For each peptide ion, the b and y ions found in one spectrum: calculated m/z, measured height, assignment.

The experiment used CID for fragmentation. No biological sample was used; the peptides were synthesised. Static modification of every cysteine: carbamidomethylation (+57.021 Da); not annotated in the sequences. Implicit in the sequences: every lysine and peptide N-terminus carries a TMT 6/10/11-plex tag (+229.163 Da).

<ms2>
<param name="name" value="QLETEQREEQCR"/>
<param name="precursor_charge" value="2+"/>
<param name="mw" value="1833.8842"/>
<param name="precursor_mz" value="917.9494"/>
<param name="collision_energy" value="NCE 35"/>
<mass_to_charge>335.150 358.229 463.208 471.313 503.230 557.806 592.251 600.355 618.275 622.328 682.797 686.849 701.403 721.293 739.339 750.878 830.446 877.394 958.504 1005.453 1114.605 1134.496 1235.543 1243.648 1364.586 1372.691 1477.670 1500.749 1660.780</mass_to_charge>
<ab>2.11 26.32 32.64 17.90 4.21 3.16 29.47 53.66 16.85 4.21 3.16 9.47 15.78 18.95 8.42 15.78 100.00 5.26 11.58 28.42 11.58 3.16 18.95 24.21 1.05 36.84 2.11 5.26 7.37</ab>
<ann>"y2" "b1" "y3" "b2" "y7++" "b7++" "y4" "b3" "y9++" "b8++" "y10++" "b9++" "b4" "y5" "y11++" "b10++" "b5" "y6" "b6" "y7" "b7" "y8" "y9" "b8" "y10" "b9" "y11" "b10" "b11"</ann>
</ms2>

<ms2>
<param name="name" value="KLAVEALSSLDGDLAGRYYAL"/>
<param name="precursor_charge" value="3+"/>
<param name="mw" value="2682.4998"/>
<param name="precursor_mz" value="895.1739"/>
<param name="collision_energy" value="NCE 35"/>
<mass_to_charge>350.760 386.278 435.812 500.334 529.266 535.852 587.428 592.394 635.910 679.426 685.367 700.512 707.354 735.968 742.388 771.549 793.482 813.425 821.993 870.618 879.506 926.509 936.048 971.567 999.660 1000.077 1041.536 1070.697 1078.128 1098.558 1159.660 1183.781 1213.585 1241.191 1270.813 1276.710 1326.669 1413.701 1500.733 1613.817</mass_to_charge>
<ab>2.86 11.43 8.57 51.43 5.71 74.27 2.86 48.57 34.27 17.14 8.57 5.71 2.86 8.57 51.43 5.71 85.70 42.85 31.42 11.43 34.27 37.13 57.11 45.71 20.00 8.57 8.57 8.57 57.11 51.43 100.00 11.43 45.71 31.42 5.71 17.14 14.28 14.28 17.14 2.86</ab>
<ann>"b2++" "b3++" "b4++" "b5++" "y4" "b6++" "b1" "b7++" "b8++" "b9++" "y5" "b2" "y13++" "b10++" "y6" "b3" "b11++" "y7" "b12++" "b4" "b13++" "y8" "b14++" "b15++" "b5" "b16++" "y9" "b6" "b17++" "y10" "b18++" "b7" "y11" "b19++" "b8" "b20++" "y12" "y13" "y14" "y15"</ann>
</ms2>

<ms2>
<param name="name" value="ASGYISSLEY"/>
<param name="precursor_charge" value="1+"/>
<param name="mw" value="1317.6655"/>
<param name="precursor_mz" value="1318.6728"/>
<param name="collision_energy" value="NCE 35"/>
<mass_to_charge>388.239 445.261 608.324 711.356 721.408 808.440 874.419 895.472 1008.556 1018.473 1137.599</mass_to_charge>
<ab>11.00 23.00 100.00 1.00 66.02 50.98 1.00 50.98 39.99 5.00 64.99</ab>
<ann>"b2" "b3" "b4" "y6" "b5" "b6" "y7" "b7" "b8" "y9" "b9"</ann>
</ms2>

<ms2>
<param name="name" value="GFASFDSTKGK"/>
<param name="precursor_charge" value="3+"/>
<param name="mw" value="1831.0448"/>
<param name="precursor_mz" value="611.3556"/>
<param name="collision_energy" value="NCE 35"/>
<mass_to_charge>287.192 376.276 395.781 433.297 434.260 446.305 489.821 505.297 547.335 592.329 620.869 664.385 700.385 728.895 739.398 773.438 854.425 941.457 978.635</mass_to_charge>
<ab>2.00 2.00 3.00 5.00 4.00 3.00 100.00 3.00 3.00 2.00 1.00 3.00 10.00 1.00 1.00 2.00 35.01 1.00 1.00</ab>
<ann>"b1" "y1" "y3++" "y2" "b2" "y4++" "y5++" "b3" "y6++" "b4" "y7++" "y8++" "b9++" "b10++" "b5" "y10++" "b6" "b7" "y5"</ann>
</ms2>

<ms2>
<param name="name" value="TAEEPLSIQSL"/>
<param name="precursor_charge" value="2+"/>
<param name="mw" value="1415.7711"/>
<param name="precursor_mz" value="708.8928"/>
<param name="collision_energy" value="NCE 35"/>
<mass_to_charge>331.218 347.193 460.277 531.298 547.309 660.340 757.393 870.477 886.488 957.509 1070.593 1198.652</mass_to_charge>
<ab>2.63 31.58 10.53 10.53 18.41 60.50 44.73 50.00 5.26 36.83 100.00 15.79</ab>
<ann>"b1" "y3" "y4" "b3" "y5" "b4" "b5" "b6" "y8" "b7" "b8" "b9"</ann>
</ms2>